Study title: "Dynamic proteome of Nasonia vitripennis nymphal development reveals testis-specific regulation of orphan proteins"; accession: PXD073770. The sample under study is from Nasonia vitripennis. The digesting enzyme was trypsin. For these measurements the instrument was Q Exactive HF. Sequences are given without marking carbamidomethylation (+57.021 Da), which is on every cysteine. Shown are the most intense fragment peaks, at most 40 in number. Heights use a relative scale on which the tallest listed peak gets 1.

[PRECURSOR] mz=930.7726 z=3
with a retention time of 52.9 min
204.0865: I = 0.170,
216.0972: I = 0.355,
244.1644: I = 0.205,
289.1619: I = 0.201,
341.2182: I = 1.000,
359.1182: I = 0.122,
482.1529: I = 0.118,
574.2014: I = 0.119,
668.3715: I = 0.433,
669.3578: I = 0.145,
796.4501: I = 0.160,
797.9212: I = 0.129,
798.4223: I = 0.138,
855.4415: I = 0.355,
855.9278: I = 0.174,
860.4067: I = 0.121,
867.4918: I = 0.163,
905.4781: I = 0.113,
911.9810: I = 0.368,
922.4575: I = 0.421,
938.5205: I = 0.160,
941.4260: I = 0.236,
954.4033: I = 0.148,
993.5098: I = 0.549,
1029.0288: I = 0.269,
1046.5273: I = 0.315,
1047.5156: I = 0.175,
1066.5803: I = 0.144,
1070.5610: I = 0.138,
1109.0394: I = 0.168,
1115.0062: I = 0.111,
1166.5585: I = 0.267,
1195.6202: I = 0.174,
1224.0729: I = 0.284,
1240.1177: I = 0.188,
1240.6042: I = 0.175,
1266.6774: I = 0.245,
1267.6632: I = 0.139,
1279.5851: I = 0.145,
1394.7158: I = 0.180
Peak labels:
244.1644: y2+
341.2182: y3+
668.3715: y6+
796.4501: y7+
867.4918: y8+
938.5205: y9+
1066.5803: y10+
1195.6202: y11+
1266.6774: y12+
1394.7158: y13+
797.9212: y15++
855.4415: y16++
911.9810: y17++
993.5098: y18++
1029.0288: y19++
1109.0394: y20++
1166.5585: y21++
1224.0729: y22++
216.0972: b2+
574.2014: b5+
1279.5851: y23-NH3++
359.1182: internal-QDD
798.4223: y15++ isotope
Leading candidate: TNQDDCAYLDSLQAEQAAKPTEPPK
Estimated probability: 0.99
Molecular formula: C117H184N32O45S | Calculated mass: 2789.2814 Da | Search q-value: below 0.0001 | Stretches of unproven order: T1-N2, S11-L12, P20-E22, P24-K25